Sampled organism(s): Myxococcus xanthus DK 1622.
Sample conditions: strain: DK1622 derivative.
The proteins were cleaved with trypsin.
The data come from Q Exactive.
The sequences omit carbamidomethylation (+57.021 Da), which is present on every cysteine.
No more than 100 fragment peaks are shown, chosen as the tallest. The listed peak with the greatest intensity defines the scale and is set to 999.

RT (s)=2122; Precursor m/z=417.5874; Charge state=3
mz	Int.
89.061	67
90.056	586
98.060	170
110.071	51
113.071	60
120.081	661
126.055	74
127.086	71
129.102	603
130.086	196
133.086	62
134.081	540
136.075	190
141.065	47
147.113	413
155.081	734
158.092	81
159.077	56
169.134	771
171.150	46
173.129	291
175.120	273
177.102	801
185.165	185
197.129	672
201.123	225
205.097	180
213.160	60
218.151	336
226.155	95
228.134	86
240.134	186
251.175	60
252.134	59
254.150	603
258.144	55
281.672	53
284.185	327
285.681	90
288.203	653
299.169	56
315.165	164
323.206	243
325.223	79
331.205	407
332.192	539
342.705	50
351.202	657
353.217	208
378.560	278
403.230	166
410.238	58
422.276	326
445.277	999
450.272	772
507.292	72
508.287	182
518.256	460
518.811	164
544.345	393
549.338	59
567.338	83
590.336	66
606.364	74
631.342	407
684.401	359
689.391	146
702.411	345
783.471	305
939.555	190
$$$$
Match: VPPGVVGTVINAK
Reliability: near certain
Error: +0.8 ppm
Matched intensity: 61%
Precursor neutral mass: 1249.740 Da
Order not fixed by the main ion series: V1-P2, P3-G4
Fragment assignments:
  127.09 int. PG-CO
  129.10 y1-H2O
  130.09 y1-NH3
  141.07 int. GT-H2O
  147.11 y1
  155.08 int. PG
  159.08 int. GT
  169.13 a2
  185.17 int. VI-CO
  197.13 b2
  201.12 y2-NH3
  213.16 int. VI
  218.15 y2
  228.13 int. IN
  240.13 int. VGT-H2O
  252.13 int. PPG
  254.15 int. PGV
  258.14 int. VGT
  315.17 y3-NH3
  323.21 y6^2
  332.19 y3
  342.71 y7-H2O^2
  351.20 b4
  353.22 int. PGVV
  410.24 int. PGVVG
  422.28 a5
  445.28 y4
  450.27 b5
  507.29 int. PPGVVG
  518.81 y11-H2O^2
  544.35 y5
  549.34 b6
  567.34 y12-H2O^2
  606.36 b7
  684.40 y7-H2O
  689.39 b8-H2O
  702.41 y7
  783.47 y8-H2O
  939.56 y10-H2O